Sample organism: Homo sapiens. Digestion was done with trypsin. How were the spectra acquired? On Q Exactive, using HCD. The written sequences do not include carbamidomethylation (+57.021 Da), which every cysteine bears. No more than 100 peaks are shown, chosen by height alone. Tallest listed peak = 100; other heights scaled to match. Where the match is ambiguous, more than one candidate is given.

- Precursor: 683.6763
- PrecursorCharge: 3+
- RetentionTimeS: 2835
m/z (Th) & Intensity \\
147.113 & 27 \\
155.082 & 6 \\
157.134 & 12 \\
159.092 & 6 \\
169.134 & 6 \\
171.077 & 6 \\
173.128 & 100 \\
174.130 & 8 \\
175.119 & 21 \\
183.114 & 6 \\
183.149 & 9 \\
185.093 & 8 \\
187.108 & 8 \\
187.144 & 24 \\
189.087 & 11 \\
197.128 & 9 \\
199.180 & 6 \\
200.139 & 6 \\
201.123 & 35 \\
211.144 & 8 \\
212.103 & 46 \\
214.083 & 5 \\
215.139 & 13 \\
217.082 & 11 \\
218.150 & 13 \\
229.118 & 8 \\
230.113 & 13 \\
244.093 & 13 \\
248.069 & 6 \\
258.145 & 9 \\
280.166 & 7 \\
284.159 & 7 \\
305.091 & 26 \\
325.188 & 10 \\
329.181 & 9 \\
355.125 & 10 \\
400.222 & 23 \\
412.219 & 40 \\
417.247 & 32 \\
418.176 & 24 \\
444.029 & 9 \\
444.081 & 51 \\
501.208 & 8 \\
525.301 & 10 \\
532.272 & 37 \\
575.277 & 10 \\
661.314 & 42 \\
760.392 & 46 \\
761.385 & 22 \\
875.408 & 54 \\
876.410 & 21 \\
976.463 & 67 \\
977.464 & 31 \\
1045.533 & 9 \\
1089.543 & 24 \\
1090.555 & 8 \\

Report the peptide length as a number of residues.
19 residues.

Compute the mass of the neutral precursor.
First m/z − 1.00728, then × 3: 2048.007 Da.

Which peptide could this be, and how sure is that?
SIQTICSGLLTDVEDQAAK (confidence 99%)

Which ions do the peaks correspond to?
147.113 = y1 | 218.150 = y2 | 417.247 = y4 | 532.272 = y5 | 661.314 = y6 | 760.392 = y7 | 875.408 = y8 | 976.463 = y9 | 1089.543 = y10 | 201.123 = b2 | 329.181 = b3 | 200.139 = y2-H2O | 400.222 = y4-NH3 | 183.114 = b2-H2O | 412.219 = b4-H2O | 525.301 = b5-H2O | 173.128 = a2 | 187.144 = internal TI-CO | 189.087 = internal TD-CO | 197.128 = internal TI-H2O | 212.103 = internal QT-H2O | 215.139 = internal TI | 217.082 = internal TD | 229.118 = internal VE | 230.113 = internal QT | 244.093 = internal DQ | 248.069 = internal CS | 258.145 = internal SGL | 305.091 = internal CSG | 418.176 = internal ICSG | 174.130 = a2 iso1 | 876.410 = y8 iso1 | 977.464 = y9 iso1 | 1090.555 = y10 iso1

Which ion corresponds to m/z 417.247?
m/z 417.247: y4, the last 4 residues (QAAK), charge 1+.

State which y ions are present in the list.
y1, y2, y4, y5, y6, y7, y8, y9 and y10.

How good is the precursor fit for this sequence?
The error is -1.2 ppm relative to the theoretical m/z of 683.6771.

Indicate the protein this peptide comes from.
Lysine-specific demethylase RSBN1L (RSBN1L, Q6PCB5), residues 275 to 293.